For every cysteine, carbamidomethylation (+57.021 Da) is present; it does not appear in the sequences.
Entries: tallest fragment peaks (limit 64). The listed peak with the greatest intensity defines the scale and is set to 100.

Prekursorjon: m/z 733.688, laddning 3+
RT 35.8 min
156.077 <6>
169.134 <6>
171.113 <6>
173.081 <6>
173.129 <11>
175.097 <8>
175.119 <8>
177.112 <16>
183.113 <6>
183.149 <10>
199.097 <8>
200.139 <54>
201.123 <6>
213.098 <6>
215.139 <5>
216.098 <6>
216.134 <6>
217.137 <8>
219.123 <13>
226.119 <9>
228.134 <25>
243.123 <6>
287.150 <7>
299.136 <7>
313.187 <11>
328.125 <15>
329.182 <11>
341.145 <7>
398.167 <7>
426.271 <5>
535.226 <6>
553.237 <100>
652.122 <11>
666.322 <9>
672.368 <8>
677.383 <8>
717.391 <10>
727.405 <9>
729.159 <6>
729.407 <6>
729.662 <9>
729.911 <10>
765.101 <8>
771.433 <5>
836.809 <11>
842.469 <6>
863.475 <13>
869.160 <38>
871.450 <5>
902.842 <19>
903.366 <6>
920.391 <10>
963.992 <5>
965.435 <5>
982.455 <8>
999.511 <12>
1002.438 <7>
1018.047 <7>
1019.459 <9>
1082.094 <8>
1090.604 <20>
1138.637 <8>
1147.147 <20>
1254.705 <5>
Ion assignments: 156.077: y1, 213.098: y2, 328.125: y3, 553.237: y5, 666.322: y6, 982.455: y9, 228.134: b2, 920.391: b8, 1019.459: b9, 535.226: y5-H2O, 965.435: y9-NH3, 903.366: b8-NH3, 1002.438: b9-NH3, 200.139: a2, 329.182: internal NTI, 341.145: internal PQD, 398.167: internal PQDG
Suggested sequence: INNACFEAVVVTNTIPQDGH
How sure: highly likely, 90%
Elemental formula: C94H147N27O32S
Monoisotopic mass: 2198.0426 Da
Matched intensity: 40%
Bonds covered: 9 of 19
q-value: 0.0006
Measured neutral mass: 2198.042 Da

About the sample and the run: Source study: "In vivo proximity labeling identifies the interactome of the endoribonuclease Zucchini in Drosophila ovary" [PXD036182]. Sample: Drosophila melanogaster. Sample details: material: ovary; genotype: transgenic Zucchini-TurboID; treatment: bait: Zucchini-TurboID; extract: streptavidin-enriched biotinylated peptides. Peptides were produced with trypsin as the protease. These are HCD spectra acquired on Orbitrap Eclipse.